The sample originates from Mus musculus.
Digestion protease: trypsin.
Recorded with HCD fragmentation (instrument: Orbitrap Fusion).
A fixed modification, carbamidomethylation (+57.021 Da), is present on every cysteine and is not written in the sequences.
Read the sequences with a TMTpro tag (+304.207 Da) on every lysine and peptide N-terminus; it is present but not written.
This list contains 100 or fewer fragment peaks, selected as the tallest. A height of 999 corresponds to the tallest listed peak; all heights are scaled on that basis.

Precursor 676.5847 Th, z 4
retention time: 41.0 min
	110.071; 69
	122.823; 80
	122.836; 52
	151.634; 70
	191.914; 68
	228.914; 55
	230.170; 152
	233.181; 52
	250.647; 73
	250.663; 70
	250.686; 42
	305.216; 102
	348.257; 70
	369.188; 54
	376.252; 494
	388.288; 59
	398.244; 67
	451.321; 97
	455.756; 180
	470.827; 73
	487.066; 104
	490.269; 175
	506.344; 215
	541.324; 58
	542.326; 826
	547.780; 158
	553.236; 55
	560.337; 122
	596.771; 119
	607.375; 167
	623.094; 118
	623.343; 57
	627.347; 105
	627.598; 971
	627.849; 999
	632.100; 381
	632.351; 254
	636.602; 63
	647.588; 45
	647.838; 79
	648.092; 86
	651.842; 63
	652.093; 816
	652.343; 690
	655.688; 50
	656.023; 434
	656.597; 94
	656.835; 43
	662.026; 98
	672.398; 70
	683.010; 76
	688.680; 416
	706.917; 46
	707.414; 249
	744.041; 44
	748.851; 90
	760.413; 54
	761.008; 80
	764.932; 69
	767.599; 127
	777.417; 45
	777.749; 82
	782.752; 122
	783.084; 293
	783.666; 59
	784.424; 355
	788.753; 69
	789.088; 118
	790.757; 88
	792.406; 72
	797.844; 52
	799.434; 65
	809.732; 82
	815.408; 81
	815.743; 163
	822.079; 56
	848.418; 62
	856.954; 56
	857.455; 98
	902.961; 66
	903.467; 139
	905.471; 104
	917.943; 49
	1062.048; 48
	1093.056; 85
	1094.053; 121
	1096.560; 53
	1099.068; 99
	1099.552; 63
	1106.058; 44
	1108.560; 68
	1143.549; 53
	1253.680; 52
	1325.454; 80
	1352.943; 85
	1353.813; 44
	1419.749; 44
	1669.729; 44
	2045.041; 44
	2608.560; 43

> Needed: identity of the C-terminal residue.
K, lysine.

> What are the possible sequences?
- APS[+79.9663]PRDS[+79.9663]DAESDAGKK	very strong

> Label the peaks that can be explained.
mz,ion
305.22,tag ion
348.26,a1+
369.19,internal-PRD
376.25,b1+
398.24,b5-H3PO4++
451.32,y1+
455.76,b6-H3PO4++
470.83,y3++
506.34,y4++
542.33,b3-H3PO4+
596.77,b8-H3PO4++
607.38,y6++
652.09,p-H3PO4++++
652.34,p-H3PO4++++ isotope
688.68,y13+++
707.41,y8++
764.93,y9++
797.84,b12-H3PO4++
799.43,y10-H3PO4++
856.95,y11-H3PO4++
857.46,y11-H3PO4++ isotope